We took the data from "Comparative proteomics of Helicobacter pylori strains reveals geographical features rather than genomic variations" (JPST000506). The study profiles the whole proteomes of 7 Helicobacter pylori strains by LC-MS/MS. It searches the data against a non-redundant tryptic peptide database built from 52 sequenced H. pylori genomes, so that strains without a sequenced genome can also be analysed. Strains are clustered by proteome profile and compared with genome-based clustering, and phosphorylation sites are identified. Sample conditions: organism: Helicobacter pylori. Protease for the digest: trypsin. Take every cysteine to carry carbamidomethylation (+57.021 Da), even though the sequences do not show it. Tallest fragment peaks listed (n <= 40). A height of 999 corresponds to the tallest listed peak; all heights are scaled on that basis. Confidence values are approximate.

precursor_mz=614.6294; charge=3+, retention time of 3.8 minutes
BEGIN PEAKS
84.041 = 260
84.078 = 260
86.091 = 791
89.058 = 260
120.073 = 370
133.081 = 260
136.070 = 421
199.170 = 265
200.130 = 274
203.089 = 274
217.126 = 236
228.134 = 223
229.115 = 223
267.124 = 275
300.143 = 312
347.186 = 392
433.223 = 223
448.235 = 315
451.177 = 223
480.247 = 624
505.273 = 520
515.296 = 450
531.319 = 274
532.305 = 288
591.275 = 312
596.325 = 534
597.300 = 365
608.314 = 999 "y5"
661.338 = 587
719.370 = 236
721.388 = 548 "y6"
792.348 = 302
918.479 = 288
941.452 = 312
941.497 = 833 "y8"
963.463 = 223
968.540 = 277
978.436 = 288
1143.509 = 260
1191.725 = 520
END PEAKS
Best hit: TSGAEWGLVGYIQGTFR
Reliability: low
Observed mass: 1840.866 Da